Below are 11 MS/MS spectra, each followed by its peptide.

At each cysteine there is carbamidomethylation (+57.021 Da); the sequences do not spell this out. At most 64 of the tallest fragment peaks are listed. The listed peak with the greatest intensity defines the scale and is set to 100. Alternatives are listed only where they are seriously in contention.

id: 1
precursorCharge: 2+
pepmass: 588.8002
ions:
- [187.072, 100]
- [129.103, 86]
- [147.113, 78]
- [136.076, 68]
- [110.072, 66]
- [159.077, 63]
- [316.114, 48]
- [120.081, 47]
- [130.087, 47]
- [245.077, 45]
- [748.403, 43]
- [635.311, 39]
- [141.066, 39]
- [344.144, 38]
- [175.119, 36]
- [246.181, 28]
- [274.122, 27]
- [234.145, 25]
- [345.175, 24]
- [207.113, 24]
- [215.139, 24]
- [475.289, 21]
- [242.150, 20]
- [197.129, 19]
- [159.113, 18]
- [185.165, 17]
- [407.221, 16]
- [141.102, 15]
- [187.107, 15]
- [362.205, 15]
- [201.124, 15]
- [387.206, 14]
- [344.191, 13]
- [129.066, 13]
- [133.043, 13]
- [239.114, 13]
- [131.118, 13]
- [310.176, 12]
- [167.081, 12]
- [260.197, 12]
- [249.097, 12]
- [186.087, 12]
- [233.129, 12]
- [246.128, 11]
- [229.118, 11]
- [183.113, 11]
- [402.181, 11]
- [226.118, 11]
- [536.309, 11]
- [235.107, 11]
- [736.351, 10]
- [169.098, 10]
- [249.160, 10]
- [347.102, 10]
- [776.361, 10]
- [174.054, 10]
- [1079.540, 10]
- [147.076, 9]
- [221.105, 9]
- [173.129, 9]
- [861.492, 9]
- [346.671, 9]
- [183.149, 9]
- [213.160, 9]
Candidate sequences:
1) GEEILCLQSK	99%
Ion assignments: 129.103 is y1-H2O; 130.087 is y1-NH3; 133.043 is immonium C(cam); 147.113 is y1; 159.077 is a2; 187.072 is b2; 234.145 is y2; 316.114 is b3; 344.191 is y3-H2O; 345.175 is y3-NH3; 362.205 is y3; 387.206 is internal ILC; 402.181 is internal CLQ; 475.289 is y4; 748.403 is y6; 861.492 is y7

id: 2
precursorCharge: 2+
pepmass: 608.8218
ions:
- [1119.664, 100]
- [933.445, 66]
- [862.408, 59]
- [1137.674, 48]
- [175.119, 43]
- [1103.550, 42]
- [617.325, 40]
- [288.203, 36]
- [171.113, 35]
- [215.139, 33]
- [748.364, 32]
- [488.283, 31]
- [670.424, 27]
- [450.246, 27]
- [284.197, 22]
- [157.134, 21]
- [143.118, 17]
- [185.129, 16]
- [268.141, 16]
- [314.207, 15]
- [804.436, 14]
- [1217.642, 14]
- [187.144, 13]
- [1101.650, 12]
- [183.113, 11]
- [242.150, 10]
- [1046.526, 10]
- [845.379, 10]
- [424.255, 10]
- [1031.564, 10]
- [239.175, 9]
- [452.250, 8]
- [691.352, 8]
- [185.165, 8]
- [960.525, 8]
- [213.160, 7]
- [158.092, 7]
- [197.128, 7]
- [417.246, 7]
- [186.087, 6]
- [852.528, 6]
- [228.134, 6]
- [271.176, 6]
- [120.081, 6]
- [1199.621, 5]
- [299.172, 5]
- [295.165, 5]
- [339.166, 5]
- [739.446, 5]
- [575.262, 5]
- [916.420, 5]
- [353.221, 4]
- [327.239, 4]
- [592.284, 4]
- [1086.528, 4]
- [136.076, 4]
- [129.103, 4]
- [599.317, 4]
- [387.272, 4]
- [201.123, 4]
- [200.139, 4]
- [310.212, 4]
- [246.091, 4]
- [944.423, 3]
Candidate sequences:
1) IGLANMEAELR	99%
Ion assignments: 143.118 is a2; 157.134 is internal LA-CO; 158.092 is y1-NH3; 171.113 is b2; 175.119 is y1; 185.129 is internal LA; 186.087 is internal AN; 242.150 is internal GLA; 246.091 is internal NM; 271.176 is y2-NH3; 284.197 is b3; 288.203 is y2; 299.172 is internal LAN; 417.246 is y3; 452.250 is b5-NH3; 488.283 is y4; 599.317 is y5-H2O; 617.325 is y5; 748.364 is y6; 845.379 is y7-NH3; 862.408 is y7; 916.420 is y8-NH3; 933.445 is y8; 1046.526 is y9; 1086.528 is y10-NH3; 1103.550 is y10

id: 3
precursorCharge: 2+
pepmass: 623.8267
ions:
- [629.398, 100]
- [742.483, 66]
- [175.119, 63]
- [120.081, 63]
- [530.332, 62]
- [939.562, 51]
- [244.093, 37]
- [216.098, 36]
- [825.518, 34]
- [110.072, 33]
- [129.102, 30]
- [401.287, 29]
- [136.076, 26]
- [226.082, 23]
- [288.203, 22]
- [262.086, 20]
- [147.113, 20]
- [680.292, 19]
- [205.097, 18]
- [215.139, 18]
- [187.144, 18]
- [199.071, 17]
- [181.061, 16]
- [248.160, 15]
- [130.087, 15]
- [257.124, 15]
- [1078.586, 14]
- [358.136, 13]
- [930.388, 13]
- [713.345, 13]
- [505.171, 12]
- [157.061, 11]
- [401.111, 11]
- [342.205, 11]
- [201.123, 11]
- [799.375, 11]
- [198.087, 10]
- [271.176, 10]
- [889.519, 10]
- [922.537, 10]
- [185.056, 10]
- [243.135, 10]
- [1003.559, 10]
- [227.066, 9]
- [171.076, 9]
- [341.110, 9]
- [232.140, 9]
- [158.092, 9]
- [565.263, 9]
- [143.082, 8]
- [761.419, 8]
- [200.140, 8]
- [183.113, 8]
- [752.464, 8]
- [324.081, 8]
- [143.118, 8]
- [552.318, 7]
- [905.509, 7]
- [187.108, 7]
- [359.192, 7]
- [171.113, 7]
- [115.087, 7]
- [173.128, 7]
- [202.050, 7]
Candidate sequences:
1) NENM[Oxidation]IVEIIR	99%
Ion assignments: 158.092 is y1-NH3; 175.119 is y1; 215.139 is internal EI-CO; 216.098 is a2; 226.082 is b2-H2O; 227.066 is b2-NH3; 243.135 is internal EI; 244.093 is b2; 262.086 is internal NM[Oxidation]; 271.176 is y2-NH3; 288.203 is y2; 341.110 is b3-NH3; 342.205 is internal IVE; 358.136 is b3; 401.287 is y3; 505.171 is b4; 530.332 is y4; 629.398 is y5; 742.483 is y6; 825.518 is y7-CH4SO; 889.519 is y7; 939.562 is y8-CH4SO; 1003.559 is y8

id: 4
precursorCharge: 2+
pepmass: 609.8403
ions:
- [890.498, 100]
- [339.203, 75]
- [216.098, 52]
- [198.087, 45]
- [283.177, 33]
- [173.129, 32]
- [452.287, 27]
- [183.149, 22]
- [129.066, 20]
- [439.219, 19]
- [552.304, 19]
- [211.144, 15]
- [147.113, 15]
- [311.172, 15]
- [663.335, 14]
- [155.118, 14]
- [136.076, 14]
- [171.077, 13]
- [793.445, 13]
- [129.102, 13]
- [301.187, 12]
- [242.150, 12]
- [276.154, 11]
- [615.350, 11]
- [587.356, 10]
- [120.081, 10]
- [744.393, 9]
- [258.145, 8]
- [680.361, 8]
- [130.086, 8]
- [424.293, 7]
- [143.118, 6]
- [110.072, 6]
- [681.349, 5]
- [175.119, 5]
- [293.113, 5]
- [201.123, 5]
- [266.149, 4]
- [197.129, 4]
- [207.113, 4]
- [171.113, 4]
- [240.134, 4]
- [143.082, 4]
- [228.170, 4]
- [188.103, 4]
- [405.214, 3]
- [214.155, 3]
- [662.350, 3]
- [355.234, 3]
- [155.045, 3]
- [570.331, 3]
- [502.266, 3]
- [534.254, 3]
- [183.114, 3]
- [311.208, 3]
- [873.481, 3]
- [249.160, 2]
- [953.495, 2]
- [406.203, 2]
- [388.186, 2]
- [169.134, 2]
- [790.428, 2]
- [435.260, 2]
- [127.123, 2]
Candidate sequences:
1) GASIPLQLYEK	99%
Ion assignments: 129.066 is b2; 129.102 is y1-H2O; 130.086 is y1-NH3; 136.076 is immonium Y; 147.113 is y1; 173.129 is internal SI-CO; 183.114 is internal SI-H2O; 183.149 is internal IP-CO; 188.103 is a3; 198.087 is b3-H2O; 201.123 is internal SI; 211.144 is internal IP; 214.155 is internal LQ-CO; 216.098 is b3; 242.150 is internal LQ; 258.145 is y2-H2O; 276.154 is y2; 293.113 is internal YE; 311.172 is b4-H2O; 339.203 is internal PLQ; 355.234 is internal LQL; 405.214 is internal QLY; 439.219 is y3; 452.287 is internal IPLQ; 534.254 is internal QLYE; 552.304 is y4; 615.350 is internal PLQLY; 662.350 is y5-H2O; 663.335 is y5-NH3; 680.361 is y5; 744.393 is internal PLQLYE; 793.445 is y6; 890.498 is y7

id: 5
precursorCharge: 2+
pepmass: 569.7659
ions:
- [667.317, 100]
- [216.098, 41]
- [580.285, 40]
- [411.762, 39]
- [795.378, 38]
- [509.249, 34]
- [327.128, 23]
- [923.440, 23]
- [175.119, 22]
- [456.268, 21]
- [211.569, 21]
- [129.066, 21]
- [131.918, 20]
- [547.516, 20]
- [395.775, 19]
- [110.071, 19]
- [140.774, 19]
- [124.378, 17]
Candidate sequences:
1) TNQQSAGNYR	99%
Ion assignments: 129.066 is internal AG; 175.119 is y1; 216.098 is b2; 327.128 is b3-NH3; 509.249 is y4; 580.285 is y5; 667.317 is y6; 795.378 is y7; 923.440 is y8

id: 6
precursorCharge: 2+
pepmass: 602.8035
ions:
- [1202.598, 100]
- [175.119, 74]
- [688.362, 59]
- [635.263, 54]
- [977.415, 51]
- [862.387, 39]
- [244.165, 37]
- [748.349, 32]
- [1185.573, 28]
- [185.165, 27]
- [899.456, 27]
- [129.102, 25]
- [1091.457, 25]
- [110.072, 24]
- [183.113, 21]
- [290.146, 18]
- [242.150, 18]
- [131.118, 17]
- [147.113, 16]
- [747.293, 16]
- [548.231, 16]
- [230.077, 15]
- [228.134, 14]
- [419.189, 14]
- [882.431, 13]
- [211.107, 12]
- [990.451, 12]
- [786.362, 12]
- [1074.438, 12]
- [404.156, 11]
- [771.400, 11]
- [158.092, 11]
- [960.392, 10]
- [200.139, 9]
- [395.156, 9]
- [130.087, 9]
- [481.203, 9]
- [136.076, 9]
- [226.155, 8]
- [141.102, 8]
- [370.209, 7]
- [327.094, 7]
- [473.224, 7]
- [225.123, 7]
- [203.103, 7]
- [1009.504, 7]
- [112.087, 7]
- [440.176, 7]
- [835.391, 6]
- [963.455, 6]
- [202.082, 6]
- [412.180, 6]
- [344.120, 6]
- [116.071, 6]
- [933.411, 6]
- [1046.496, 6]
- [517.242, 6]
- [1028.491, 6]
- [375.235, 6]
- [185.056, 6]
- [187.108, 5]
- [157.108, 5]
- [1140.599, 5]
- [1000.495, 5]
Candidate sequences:
1) LQQM[Oxidation]PSELSR	99%
Ion assignments: 112.087 is immonium R-NH3; 157.108 is y1-H2O; 158.092 is y1-NH3; 175.119 is y1; 225.123 is b2-NH3; 242.150 is b2; 370.209 is b3; 375.235 is y3; 473.224 is y8-H2O++; 517.242 is b4; 688.362 is y6; 771.400 is y7-CH4SO; 835.391 is y7; 899.456 is y8-CH4SO; 963.455 is y8

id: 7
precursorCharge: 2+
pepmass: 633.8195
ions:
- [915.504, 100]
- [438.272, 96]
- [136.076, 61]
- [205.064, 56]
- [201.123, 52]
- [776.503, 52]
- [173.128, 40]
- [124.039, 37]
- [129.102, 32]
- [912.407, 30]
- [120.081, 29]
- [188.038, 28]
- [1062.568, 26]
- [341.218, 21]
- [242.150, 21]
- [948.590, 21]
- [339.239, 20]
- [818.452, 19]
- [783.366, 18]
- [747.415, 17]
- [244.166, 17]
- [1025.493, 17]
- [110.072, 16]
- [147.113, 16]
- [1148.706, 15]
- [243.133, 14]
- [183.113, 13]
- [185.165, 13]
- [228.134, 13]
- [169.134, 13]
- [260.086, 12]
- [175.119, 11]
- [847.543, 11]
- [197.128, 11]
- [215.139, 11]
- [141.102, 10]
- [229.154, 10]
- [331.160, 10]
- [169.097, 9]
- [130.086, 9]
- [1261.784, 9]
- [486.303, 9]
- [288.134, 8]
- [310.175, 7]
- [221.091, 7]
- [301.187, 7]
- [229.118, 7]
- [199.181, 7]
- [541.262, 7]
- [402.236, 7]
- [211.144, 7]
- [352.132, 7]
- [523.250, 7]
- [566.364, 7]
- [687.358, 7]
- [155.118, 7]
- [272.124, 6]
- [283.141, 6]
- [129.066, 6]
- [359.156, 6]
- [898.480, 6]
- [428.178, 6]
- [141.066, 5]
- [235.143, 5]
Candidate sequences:
1) GM[Oxidation]FPANFTRPI	99%
Ion assignments: 120.081 is immonium F; 141.066 is b2-CH4SO; 205.064 is b2; 211.144 is y2-H2O; 229.154 is y2; 283.141 is internal PAN; 288.134 is b3-CH4SO; 352.132 is b3; 486.303 is y4; 687.358 is internal PANFTR; 747.415 is y6; 818.452 is y7; 898.480 is y8-NH3; 915.504 is y8; 1062.568 is y9

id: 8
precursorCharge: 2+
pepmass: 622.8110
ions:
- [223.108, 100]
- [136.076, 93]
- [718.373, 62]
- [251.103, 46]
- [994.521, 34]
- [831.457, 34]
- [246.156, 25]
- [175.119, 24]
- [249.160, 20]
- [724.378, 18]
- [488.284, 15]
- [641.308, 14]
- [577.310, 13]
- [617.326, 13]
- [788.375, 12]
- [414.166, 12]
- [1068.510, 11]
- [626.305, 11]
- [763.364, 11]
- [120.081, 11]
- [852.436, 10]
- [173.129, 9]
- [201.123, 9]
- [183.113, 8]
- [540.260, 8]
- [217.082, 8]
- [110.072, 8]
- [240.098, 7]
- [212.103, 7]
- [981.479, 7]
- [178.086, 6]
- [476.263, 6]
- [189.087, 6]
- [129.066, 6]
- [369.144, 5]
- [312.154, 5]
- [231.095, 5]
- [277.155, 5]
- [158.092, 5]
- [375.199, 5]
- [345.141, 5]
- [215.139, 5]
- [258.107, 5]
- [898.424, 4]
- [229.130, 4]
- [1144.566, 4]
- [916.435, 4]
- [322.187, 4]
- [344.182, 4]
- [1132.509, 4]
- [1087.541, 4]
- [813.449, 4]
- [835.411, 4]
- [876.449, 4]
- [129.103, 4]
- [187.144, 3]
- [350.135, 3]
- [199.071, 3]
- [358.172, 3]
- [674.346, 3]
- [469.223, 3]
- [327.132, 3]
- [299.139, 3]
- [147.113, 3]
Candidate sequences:
1) SYYITEIEAR	99%
Ion assignments: 136.076 is immonium Y; 158.092 is y1-NH3; 175.119 is y1; 187.144 is internal IT-CO; 215.139 is internal IT; 223.108 is a2; 229.130 is y2-NH3; 231.095 is internal TE; 246.156 is y2; 249.160 is internal YI-CO; 251.103 is b2; 277.155 is internal YI; 299.139 is internal YY-CO; 327.132 is internal YY; 344.182 is internal ITE; 358.172 is y3-NH3; 375.199 is y3; 414.166 is b3; 488.284 is y4; 617.326 is y5; 718.373 is y6; 813.449 is y7-H2O; 831.457 is y7; 994.521 is y8

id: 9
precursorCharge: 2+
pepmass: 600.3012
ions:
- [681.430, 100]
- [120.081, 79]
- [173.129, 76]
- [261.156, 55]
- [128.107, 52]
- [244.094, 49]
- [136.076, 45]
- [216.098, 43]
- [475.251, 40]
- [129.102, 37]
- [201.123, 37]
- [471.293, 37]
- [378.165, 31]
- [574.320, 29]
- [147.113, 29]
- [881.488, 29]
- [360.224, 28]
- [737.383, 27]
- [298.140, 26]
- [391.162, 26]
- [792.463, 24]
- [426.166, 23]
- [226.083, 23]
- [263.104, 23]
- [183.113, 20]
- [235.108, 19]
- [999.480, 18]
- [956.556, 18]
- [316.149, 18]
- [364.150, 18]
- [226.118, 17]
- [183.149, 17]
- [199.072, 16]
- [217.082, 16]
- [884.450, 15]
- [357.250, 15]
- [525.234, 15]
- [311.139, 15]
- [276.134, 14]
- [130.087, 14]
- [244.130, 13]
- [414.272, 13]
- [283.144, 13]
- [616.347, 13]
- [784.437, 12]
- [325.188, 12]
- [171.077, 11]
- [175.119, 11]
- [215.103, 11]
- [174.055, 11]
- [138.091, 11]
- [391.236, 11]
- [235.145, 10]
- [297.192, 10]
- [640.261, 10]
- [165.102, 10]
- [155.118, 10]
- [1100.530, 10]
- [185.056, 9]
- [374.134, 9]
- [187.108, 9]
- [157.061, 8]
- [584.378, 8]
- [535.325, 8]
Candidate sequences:
1) VTDFYVDVNK	99%
Ion assignments: 120.081 is immonium F; 129.102 is y1-H2O; 130.087 is y1-NH3; 136.076 is immonium Y; 147.113 is y1; 173.129 is a2; 183.113 is b2-H2O; 201.123 is b2; 244.130 is y2-NH3; 261.156 is y2; 298.140 is b3-H2O; 316.149 is b3; 360.224 is y3; 364.150 is internal TDF; 378.165 is internal YVD; 426.166 is internal DFY; 475.251 is y4; 525.234 is internal DFYV; 574.320 is y5; 737.383 is y6; 884.450 is y7; 999.480 is y8; 1100.530 is y9

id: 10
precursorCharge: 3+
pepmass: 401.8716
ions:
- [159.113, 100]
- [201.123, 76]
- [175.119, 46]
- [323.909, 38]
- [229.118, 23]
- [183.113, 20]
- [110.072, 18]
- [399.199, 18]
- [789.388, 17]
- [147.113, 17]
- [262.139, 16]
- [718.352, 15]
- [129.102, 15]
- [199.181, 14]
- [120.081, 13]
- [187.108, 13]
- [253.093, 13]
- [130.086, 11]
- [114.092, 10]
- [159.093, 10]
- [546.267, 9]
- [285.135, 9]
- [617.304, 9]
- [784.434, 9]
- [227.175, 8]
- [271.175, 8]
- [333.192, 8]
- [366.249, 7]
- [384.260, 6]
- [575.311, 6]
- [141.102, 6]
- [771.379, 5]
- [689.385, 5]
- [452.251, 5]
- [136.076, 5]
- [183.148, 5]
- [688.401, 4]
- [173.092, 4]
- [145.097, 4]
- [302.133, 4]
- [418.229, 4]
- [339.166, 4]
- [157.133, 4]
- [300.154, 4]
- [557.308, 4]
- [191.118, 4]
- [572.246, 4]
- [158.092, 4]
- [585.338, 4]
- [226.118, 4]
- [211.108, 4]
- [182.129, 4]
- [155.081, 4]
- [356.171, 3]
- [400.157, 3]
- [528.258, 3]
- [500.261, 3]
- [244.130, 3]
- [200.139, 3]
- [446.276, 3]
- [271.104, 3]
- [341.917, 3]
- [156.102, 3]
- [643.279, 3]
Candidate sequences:
1) SVDLATAFHDK	99%
Ion assignments: 110.072 is immonium H; 120.081 is immonium F; 129.102 is y1-H2O; 130.086 is y1-NH3; 147.113 is y1; 159.113 is a2; 187.108 is b2; 244.130 is y2-H2O; 262.139 is y2; 300.154 is y5-H2O++; 302.133 is b3; 356.171 is internal AFH; 399.199 is y3; 528.258 is y4-H2O; 546.267 is y4; 617.304 is y5; 718.352 is y6; 771.379 is y7-H2O; 789.388 is y7

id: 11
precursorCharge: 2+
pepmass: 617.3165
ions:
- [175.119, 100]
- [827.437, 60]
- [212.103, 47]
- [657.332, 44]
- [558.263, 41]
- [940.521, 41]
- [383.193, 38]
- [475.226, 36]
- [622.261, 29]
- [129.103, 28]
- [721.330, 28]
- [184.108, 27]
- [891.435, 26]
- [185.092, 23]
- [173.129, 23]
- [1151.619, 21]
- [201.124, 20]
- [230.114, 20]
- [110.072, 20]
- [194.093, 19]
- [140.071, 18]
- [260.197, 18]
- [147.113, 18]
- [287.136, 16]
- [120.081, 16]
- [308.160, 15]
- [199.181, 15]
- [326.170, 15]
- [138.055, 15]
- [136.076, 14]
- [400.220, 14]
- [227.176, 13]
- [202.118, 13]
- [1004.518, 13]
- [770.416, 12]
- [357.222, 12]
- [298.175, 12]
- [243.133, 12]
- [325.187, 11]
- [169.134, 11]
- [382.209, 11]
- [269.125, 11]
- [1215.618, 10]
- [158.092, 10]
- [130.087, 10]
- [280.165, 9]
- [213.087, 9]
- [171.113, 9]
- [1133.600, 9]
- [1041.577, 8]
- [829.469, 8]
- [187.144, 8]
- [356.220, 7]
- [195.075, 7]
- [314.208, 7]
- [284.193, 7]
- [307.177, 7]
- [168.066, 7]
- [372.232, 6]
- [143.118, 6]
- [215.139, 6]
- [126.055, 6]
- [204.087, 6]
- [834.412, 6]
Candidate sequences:
1) QTIGLVM[Oxidation]GGADR	99%
Ion assignments: 158.092 is y1-NH3; 175.119 is y1; 202.118 is a2; 212.103 is b2-H2O; 213.087 is b2-NH3; 230.114 is b2; 325.187 is b3-H2O; 326.170 is b3-NH3; 382.209 is b4-H2O; 383.193 is b4-NH3; 400.220 is b4; 475.226 is y5; 558.263 is y6-CH4SO; 622.261 is y6; 657.332 is y7-CH4SO; 721.330 is y7; 770.416 is y8-CH4SO; 827.437 is y9-CH4SO; 834.412 is y8; 891.435 is y9; 940.521 is y10-CH4SO; 1004.518 is y10

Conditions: The study's record names Spodoptera frugiperda and Trichoplusia ni. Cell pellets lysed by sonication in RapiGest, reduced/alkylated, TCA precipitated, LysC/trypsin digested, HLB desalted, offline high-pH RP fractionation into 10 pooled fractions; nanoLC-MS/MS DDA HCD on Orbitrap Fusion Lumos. The protein sample was treated with trypsin for digestion. Multiply charged fragments may be listed at their singly charged m/z, since the data were charge-deconvoluted.